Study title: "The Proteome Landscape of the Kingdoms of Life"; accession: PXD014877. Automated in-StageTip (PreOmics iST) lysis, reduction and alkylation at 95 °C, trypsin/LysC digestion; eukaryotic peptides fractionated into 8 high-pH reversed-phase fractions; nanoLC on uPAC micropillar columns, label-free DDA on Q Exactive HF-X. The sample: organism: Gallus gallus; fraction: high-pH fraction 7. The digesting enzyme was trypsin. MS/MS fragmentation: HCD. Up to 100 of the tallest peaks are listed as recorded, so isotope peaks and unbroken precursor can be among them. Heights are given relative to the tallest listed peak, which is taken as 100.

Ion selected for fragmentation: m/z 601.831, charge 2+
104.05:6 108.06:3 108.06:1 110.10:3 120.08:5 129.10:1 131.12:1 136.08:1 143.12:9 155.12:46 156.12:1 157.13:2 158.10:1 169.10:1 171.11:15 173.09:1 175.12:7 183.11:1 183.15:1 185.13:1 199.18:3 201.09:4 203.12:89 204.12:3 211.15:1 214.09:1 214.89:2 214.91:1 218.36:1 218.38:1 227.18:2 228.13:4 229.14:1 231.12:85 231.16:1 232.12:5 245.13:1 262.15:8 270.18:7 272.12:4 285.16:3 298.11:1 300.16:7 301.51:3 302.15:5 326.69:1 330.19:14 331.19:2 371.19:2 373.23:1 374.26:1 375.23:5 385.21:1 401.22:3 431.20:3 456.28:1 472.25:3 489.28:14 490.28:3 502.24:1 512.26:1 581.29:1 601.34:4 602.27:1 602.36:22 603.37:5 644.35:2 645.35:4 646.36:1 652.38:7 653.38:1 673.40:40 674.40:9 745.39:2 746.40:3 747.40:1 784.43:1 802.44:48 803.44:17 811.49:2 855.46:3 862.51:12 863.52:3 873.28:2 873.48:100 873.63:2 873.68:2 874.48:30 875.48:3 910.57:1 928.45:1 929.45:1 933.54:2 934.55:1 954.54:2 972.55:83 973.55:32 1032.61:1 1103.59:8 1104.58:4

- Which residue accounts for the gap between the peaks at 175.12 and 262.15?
  Spacing 87.03 -> serine (S), residue mass 87.03.

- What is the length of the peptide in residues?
  Its length is 11 residues.

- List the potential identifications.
  VMVAEALNISR
Confidence: 99%

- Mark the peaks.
  175.12 y1, 262.15 y2, 375.23 y3, 489.28 y4, 673.40 y6, 802.44 y7, 873.48 y8, 972.55 y9, 1103.59 y10, 231.12 b2, 330.19 b3, 401.22 b4, 245.13 y2-NH3, 472.25 y4-NH3, 784.43 y7-H2O, 954.54 y9-H2O, 203.12 a2, 373.23 a4, 143.12 internal VA-CO, 157.13 internal AL-CO, 171.11 internal VA, 173.09 internal AE-CO, 185.13 internal AL, 201.09 internal AE, 228.13 internal LN, 272.12 internal AEA, 300.16 internal VAE, 302.15 internal MVA, 371.19 internal VAEA, 431.20 internal MVAE, 104.05 imm. M, 204.12 a2 M+1, 229.14 internal LN M+1, 232.12 b2 M+1, 331.19 b3 M+1, 490.28 y4 M+1, 674.40 y6 M+1, 803.44 y7 M+1, 874.48 y8 M+1, 875.48 y8 M+2, 973.55 y9 M+1